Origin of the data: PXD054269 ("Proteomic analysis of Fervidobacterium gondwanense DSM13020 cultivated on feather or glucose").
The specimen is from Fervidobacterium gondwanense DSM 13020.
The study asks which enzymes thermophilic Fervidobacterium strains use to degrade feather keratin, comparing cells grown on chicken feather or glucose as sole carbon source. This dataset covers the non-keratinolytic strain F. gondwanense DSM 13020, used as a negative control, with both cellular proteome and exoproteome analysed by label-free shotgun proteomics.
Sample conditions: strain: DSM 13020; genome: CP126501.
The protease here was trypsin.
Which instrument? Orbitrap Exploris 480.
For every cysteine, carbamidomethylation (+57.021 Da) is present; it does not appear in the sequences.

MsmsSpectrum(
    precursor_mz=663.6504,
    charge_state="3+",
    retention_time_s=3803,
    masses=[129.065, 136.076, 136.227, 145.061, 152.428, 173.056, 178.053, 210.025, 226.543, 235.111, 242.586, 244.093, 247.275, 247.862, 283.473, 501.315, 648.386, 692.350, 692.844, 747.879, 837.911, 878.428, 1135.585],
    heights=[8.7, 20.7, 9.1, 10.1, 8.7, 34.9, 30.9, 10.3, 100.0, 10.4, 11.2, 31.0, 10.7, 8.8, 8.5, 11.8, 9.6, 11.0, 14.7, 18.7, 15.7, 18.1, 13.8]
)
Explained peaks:
- int(GA), 129.065
- imm Y, 136.076
- a_2, 145.061
- b_2, 173.056
- b_3, 244.093
- y_5, 501.315
- y_6, 648.386
- y_12 2+, 692.350
- y_14 2+, 837.911
- y_8, 878.428
- y_10, 1135.585
Putative peptide: DGAAYQFTEKDDFGVVAR (confidence 0.90)
Mods: none; Formula: C88H129N23O30; Monoisotopic mass: 1987.9276 Da; Precursor mass error: +0.9 ppm; Matched intensity: 43%; Bonds covered: 8 of 17; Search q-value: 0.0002; From protein: pullulanase (SAMN02745226_01918, A0A1M7TEW2); Taxon: Fervidobacterium gondwanense